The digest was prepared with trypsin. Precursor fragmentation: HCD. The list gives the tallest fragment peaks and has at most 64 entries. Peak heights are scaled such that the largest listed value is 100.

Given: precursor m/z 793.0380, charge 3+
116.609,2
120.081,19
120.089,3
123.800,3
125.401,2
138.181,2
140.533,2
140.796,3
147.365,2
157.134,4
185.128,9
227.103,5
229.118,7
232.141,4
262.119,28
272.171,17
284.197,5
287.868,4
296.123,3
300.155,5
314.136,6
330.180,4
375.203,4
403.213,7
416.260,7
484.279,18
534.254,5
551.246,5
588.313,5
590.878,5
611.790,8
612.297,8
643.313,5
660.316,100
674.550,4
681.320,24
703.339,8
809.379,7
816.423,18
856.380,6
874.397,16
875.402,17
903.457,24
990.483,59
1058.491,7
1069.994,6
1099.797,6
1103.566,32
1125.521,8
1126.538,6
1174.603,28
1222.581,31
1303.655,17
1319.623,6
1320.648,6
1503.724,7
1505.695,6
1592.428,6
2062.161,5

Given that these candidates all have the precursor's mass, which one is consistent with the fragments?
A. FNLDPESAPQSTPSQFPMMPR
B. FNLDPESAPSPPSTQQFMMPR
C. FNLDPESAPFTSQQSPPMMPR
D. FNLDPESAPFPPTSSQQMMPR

B
Per candidate, the matched b and y ions number 8 for A, 15 for B, 8 for C and 8 for D.

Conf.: 99%
Fragment annotation:
m/z 120.081: F immonium
m/z 227.103: int. PE
m/z 229.118: int. LD
m/z 262.119: b2
m/z 272.171: y2
m/z 296.123: int. PES-H2O
m/z 314.136: int. PES
m/z 375.203: b3
m/z 403.213: y3
m/z 534.254: y4
m/z 611.790: y10 2+
m/z 612.297: y10 2+ isotope
m/z 660.316: y11 2+
m/z 681.320: y5
m/z 809.379: y6
m/z 856.380: b8-H2O
m/z 874.397: b8
m/z 875.402: b8 isotope
m/z 1058.491: b10
m/z 1125.521: y9
m/z 1222.581: y10
m/z 1319.623: y11
m/z 1503.724: y13